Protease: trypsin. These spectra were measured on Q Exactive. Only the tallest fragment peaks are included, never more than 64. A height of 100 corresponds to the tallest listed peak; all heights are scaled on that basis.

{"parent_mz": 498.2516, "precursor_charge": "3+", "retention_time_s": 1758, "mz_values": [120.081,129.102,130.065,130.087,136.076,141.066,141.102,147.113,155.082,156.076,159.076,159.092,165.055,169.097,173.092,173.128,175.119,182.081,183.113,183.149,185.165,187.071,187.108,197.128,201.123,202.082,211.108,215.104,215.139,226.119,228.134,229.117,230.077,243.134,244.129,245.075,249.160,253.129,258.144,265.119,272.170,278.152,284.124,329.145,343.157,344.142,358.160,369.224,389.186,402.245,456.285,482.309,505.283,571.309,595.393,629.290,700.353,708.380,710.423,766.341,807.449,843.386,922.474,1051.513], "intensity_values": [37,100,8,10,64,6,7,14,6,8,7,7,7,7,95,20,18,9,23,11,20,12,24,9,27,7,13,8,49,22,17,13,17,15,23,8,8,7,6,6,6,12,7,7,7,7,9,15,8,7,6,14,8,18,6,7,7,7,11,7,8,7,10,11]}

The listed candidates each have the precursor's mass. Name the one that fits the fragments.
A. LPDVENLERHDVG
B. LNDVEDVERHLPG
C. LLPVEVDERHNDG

Pick B, LNDVEDVERHLPG. b and y ions with a match: 0 for A, 7 for B and 0 for C.

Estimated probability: 99%
Fragment assignments: y2-H2O = 155.082, y2 = 173.092, b2-NH3 = 211.108, b2 = 228.134, b3 = 343.157, b12-H2O^2+ = 700.353, y6 = 708.380, y7 = 807.449, y8 = 922.474, y9 = 1051.513